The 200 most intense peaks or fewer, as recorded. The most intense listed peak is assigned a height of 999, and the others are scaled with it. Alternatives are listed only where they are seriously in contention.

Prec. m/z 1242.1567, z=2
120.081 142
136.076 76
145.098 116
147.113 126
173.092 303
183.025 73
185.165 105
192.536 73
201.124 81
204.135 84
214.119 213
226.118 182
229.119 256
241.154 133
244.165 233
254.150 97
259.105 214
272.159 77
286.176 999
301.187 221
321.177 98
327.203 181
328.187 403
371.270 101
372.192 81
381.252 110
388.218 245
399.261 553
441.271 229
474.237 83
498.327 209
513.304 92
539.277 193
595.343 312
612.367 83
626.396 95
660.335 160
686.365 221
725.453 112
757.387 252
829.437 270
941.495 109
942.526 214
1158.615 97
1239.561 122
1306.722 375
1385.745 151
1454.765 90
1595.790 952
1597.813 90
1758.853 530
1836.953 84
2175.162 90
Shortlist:
- TALLVNIYPEDIAEAIAFFASSK (0.99)
Chemical formula: C116H179N25O35 | Monoisotopic mass: 2482.2995 Da | Precursor mass error: -0.3 ppm | Matched intensity: 56% | Cleavages seen: 12 of 22 | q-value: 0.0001 | From protein: Uncharacterized oxidoreductase YuxG (yuxG, P40747) | Residues: 646-668 | Species: Bacillus subtilis | Observed mass: 2482.299 Da | Order not fixed by the main ion series: T1-A2, P9-E14, A15-I16, A17-F18, F19-A20
Ion assignments: 120.081 = Imm-F, 136.076 = Imm-Y, 145.098 = a2, 147.113 = y1, 173.092 = b2, 201.124 = internal DI-CO, 214.119 = internal VN, 229.119 = internal DI, 286.176 = b3, 321.177 = y3, 327.203 = internal LVN, 381.252 = b4-H2O, 399.261 = b4, 498.327 = b5, 539.277 = y5, 595.343 = b6-NH3, 612.367 = b6, 725.453 = b7, 757.387 = y7, 941.495 = y9, 1595.790 = y15, 1758.853 = y16

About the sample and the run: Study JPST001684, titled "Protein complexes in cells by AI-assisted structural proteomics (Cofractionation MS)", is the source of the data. Sample source (organism): Bacillus subtilis subsp. subtilis str. 168. Conditions of this sample: strain: 168. Digestion was done with trypsin. Instrument used: Q Exactive.